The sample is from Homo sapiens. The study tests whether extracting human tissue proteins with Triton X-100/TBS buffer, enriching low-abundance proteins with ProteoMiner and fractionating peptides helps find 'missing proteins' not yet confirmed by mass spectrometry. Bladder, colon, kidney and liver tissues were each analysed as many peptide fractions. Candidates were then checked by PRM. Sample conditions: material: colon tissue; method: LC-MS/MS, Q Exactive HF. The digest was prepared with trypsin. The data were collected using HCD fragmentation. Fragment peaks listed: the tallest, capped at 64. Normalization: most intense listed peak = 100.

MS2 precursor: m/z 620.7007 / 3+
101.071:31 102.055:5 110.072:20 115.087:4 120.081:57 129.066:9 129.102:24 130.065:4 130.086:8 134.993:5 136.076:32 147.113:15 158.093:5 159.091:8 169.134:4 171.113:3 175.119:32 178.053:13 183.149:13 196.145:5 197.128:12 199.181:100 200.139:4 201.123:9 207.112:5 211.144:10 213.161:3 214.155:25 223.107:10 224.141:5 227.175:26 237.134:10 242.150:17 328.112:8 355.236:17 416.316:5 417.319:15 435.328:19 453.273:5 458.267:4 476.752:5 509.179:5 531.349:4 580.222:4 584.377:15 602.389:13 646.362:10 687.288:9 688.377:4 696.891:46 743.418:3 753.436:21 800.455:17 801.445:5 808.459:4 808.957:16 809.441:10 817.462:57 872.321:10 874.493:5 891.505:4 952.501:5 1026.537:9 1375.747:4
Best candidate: LIQIPRLPEGPPNFLR
Confidence in the match: 99%
Lower-ranked matches: none close
Elemental formula: C87H142N24O21
Theoretical neutral mass: 1859.0781 Da
Error: +1.1 ppm
Share of listed intensity explained: 57%
From protein: Huntingtin-interacting protein 1-related protein (HIP1R, O75146)
Taxon: Homo sapiens
Order not shown by the fragments: P5-L7, P8-G10, P12-L15
Fragment annotation: imm. Q at 101.071, imm. E at 102.055, imm. F at 120.081, y(1)-NH3 at 158.093, y(1) at 175.119, internal IP-CO at 183.149, a(2) at 199.181, internal IP at 211.144, internal IQ-CO at 214.155, b(2) at 227.175, internal IQ at 242.150, b(3) at 355.236, y(5) at 646.362, y(12)-NH3 2+ at 688.377, y(12) 2+ at 696.891, y(6) at 743.418, y(13) 2+ at 753.436, y(14)-H2O 2+ at 808.459, y(14)-NH3 2+ at 808.957, y(14) 2+ at 817.462, y(9) at 1026.537, y(12)-NH3 at 1375.747